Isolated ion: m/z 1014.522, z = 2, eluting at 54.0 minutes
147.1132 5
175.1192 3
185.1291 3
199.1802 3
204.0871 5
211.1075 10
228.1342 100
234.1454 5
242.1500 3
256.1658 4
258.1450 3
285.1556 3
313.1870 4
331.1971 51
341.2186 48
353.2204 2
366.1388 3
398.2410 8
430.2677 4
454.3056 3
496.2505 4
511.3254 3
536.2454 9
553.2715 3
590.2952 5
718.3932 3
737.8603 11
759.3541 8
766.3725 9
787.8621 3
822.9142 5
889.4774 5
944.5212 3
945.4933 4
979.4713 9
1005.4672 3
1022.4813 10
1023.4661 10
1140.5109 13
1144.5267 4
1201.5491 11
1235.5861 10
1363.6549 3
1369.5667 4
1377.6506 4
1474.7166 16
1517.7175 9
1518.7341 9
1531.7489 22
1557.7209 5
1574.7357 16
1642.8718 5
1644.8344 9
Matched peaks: 147.1132 [y(1) +K] | 234.1454 [y(2) +S] | 331.1971 [y(3) +P] | 430.2677 [y(4) +V] | 590.2952 [y(5) +C(+57.02)] | 1022.4813 [y(8) +TC(+57.02)K(+43.01)] | 1235.5861 [y(10) +NV] | 1363.6549 [y(12) +GA] | 1517.7175 [y(14) +PG] | 759.3541 [y(14) 2+] | 1574.7357 [y(15) +G] | 787.8621 [y(15) 2+] | 228.1342 [b(2) +VQ] | 341.2186 [b(3) +I] | 454.3056 [b(4) +I] | 511.3254 [b(5) +G] | 313.1870 [y(3)-H2O] | 1005.4672 [y(8)-NH3] | 1557.7209 [y(15)-NH3] | 211.1075 [b(2)-NH3] | 889.4774 [b(10)-H2O] | 242.1500 [int. QI] | 285.1556 [int. ANV] | 496.2505 [int. PGGANV]
Top candidate: VQIIGPGGANVTC(+57.02)K(+43.01)C(+57.02)VPSK
Match confidence: possible
Other contenders: -
Precursor neutral mass: 2027.029 Da

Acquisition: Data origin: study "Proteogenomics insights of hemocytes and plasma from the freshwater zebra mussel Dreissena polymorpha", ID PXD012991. The specimen is from Dreissena polymorpha. Enzymatic digestion was performed using trypsin. MS/MS acquired on Q Exactive.